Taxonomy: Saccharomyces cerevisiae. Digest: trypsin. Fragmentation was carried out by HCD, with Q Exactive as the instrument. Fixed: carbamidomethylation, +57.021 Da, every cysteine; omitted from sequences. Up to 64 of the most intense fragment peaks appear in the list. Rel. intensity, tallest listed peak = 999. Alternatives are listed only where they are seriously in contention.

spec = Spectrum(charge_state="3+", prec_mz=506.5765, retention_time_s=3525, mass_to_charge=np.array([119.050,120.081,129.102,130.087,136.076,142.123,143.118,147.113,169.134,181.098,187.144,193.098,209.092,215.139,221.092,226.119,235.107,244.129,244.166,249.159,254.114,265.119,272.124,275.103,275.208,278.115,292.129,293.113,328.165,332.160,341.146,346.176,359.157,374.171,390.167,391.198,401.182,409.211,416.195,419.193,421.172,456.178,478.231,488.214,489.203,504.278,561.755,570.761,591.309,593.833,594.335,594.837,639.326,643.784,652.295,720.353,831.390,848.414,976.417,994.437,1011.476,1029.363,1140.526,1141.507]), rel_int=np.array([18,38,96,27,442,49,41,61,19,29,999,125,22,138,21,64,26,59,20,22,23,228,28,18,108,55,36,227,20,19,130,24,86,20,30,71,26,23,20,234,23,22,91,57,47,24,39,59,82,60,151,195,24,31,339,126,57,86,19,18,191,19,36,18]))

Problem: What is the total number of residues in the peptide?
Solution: Its length is 12 residues.

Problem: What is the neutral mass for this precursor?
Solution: Result 1516.708 Da; calc: (m/z − 1.00728) × 3.

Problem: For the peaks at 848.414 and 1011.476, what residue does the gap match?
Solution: A difference of 163.062 is observed; it matches tyrosine (Y), residue mass 163.063.

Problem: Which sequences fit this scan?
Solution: TIYEYQESNDKK
Match confidence: 99%

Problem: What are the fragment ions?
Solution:
147.113 y1
275.208 y2
504.278 y4
591.309 y5
720.353 y6
848.414 y7
1011.476 y8
1140.526 y9
570.761 y9++
652.295 y10++
215.139 b2
129.102 y1-H2O
130.087 y1-NH3
244.129 y4-NH3++
831.390 y7-NH3
416.195 y7-NH3++
561.755 y9-H2O++
643.784 y10-NH3++
187.144 a2
265.119 internal YE-CO
275.103 internal YE-H2O
292.129 internal YQ
293.113 internal YE
421.172 internal EYQ
456.178 internal YEY
136.076 immonium Y

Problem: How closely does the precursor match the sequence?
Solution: The m/z should be 506.5755 in theory, so the error is +2.1 ppm.

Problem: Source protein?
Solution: 5'-3' exoribonuclease 1 (XRN1, P22147), residues 814 to 825.